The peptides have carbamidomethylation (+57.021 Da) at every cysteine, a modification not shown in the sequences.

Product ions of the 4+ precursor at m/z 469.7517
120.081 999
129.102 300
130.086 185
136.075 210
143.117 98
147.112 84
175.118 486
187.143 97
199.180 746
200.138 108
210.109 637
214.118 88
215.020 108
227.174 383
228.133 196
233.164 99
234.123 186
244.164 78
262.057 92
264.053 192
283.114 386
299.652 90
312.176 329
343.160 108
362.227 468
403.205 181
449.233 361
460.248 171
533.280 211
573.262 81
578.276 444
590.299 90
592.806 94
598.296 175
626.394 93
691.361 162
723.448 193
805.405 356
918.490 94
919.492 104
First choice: LIVNEQNFLNIEHHR
How sure: 0.99
PTMs: none
Chemical formula: C83H130N26O24
Share of listed intensity explained: 57%
Backbone bonds with an ion: 10 of 14
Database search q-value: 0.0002
Protein: Glucosidase 2 subunit alpha (ROT2, P38138)
Location: 207-221
Observed mass: 1874.978 Da
Marked peaks: 120.081 imm F, 175.118 y1, 199.180 a2, 200.138 int(LN-CO), 214.118 int(VN), 227.174 b2, 228.133 int(LN), 312.176 y2, 343.160 int(VNE), 403.205 y6²⁺, 449.233 y3, 533.280 y8²⁺, 578.276 y4, 590.299 y9²⁺, 691.361 y5, 805.405 y6, 918.490 y7, 919.492 y7+i

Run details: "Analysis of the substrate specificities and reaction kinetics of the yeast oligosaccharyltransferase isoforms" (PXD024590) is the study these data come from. Sampled organism(s): Saccharomyces cerevisiae. The study compares the two isoforms of the yeast oligosaccharyltransferase complex, containing either Ost3p or Ost6p, purified from engineered strains that express only one isoform. Mass spectrometry of the purified complexes measured glycosylation site occupancy (after EndoH treatment) and site-specific glycan profiles on the complex glycoproteins Stt3p, Wbp1p and Ost1p. Kinetic assays with synthetic peptides and lipid-linked oligosaccharides were done separately by UPLC. The sample: strain: BY4742 derivative; material: purified oligosaccharyltransferase complex; genotype: OST3 complex only (ost6 deletion, OST3 overexpression, OST4-1D4 tag); extract: tryptic peptides, EndoH deglycosylated. enzyme=trypsin. Spectra from Q Exactive, fragmentation method HCD.